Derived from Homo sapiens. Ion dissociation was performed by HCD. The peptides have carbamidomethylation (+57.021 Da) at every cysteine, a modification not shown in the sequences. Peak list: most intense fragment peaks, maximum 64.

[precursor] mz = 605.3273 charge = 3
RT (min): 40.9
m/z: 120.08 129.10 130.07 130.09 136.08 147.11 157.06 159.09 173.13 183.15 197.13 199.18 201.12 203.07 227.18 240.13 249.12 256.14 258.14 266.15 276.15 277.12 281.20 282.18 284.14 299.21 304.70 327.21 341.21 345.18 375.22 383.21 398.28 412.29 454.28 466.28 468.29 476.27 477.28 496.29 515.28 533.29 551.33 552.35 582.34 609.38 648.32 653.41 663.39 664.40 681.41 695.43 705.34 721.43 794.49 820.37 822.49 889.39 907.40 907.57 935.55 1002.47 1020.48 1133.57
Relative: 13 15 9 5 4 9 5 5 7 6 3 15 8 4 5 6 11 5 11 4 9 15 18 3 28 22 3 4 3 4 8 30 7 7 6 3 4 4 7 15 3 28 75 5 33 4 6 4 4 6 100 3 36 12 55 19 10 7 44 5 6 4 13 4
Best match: KAVPWVILSDGDGTVEK (99%)
Monoisotopic mass: 1812.9622 Da | Error: -1.2 ppm | Protein: Soluble calcium-activated nucleotidase 1 (CANT1, Q8WVQ1) | Taxon: Homo sapiens | Observed mass: 1812.960 Da | Residues the ladder does not order: K1-V3, P4-W5
Peak assignments:
m/z 147.11: y1 +K
m/z 276.15: y2 +E
m/z 375.22: y3 +V
m/z 476.27: y4 +T
m/z 533.29: y5 +G
m/z 648.32: y6 +D
m/z 705.34: y7 +G
m/z 820.37: y8 +D
m/z 907.40: y9 +S
m/z 1020.48: y10 +L
m/z 1133.57: y11 +I
m/z 299.21: b3 +KAV
m/z 582.34: b5 +PW
m/z 681.41: b6 +V
m/z 341.21: b6 2+
m/z 794.49: b7 +I
m/z 907.57: b8 +L
m/z 129.10: y1-H2O
m/z 130.09: y1-NH3
m/z 258.14: y2-H2O
m/z 515.28: y5-H2O
m/z 889.39: y9-H2O
m/z 1002.47: y10-H2O
m/z 281.20: b3-H2O
m/z 282.18: b3-NH3
m/z 663.39: b6-H2O
m/z 653.41: a6
m/z 173.13: internal-LS-CO
m/z 197.13: internal-VP
m/z 199.18: internal-IL-CO
m/z 201.12: internal-LS
m/z 203.07: internal-SD
m/z 227.18: internal-IL
m/z 256.14: internal-PW-CO
m/z 284.14: internal-PW
m/z 383.21: internal-VPW
m/z 496.29: internal-PWVI
m/z 609.38: internal-PWVIL
m/z 159.09: W immonium